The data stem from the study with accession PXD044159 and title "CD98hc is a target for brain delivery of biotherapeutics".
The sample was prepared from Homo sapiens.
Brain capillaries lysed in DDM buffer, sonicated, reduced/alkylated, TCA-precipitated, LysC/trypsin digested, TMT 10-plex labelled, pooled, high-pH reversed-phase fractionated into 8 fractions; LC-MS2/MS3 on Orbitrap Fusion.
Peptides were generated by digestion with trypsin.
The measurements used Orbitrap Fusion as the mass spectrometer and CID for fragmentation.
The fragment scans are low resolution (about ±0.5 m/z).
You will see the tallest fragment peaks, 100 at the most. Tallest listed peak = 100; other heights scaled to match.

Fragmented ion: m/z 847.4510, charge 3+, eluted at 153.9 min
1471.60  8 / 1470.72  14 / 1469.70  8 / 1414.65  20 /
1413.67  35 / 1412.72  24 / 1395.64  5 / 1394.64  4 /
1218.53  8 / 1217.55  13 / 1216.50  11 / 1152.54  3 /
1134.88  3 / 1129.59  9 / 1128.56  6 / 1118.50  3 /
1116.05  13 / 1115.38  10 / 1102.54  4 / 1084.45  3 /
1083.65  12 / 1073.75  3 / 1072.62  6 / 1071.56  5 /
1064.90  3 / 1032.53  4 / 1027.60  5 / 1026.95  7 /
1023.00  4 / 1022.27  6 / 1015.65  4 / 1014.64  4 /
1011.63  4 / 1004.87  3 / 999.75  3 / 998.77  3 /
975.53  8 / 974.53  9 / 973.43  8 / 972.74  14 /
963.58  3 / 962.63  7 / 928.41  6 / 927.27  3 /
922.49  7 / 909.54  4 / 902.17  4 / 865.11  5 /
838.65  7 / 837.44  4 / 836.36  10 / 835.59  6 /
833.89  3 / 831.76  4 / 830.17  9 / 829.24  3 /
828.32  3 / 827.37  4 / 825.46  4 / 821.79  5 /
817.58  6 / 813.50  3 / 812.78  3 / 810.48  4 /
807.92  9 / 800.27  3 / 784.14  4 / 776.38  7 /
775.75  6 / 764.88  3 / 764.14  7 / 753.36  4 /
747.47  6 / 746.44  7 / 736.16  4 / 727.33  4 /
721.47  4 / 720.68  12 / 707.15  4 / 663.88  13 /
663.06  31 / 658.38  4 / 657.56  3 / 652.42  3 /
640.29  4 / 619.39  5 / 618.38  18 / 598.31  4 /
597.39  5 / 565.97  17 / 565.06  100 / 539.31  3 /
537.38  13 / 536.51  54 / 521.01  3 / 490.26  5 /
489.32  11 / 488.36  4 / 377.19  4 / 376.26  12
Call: VLVWVTDGGSSDPVGPPMQELK(tmt)
Certainty: near certain
Monoisotopic mass: 2539.3195 Da; Precursor mass error: +4.6 ppm; Explained intensity: 45%; Backbone bonds with an ion: 15 of 21; Neutral mass: 2539.331 Da; Order not shown by the fragments: V1-V3, W4-V5, T6-D7, P13-V14, P17-M18
Explained peaks: 376.26 -> y1, 377.19 -> y1 isotope, 489.32 -> y2, 490.26 -> y2 isotope, 536.51 -> y7++, 565.06 -> y8++, 597.39 -> b5, 618.38 -> y3, 619.39 -> y3 isotope, 663.06 -> y10++, 720.68 -> y11++, 746.44 -> y4, 807.92 -> y13++, 813.50 -> b7, 836.36 -> y14++, 972.74 -> y17++, 974.53 -> y6, 1014.64 -> b10, 1071.56 -> y7, 1115.38 -> y19++, 1128.56 -> y8, 1216.50 -> b12, 1394.64 -> b14-H2O, 1412.72 -> b14, 1469.70 -> b15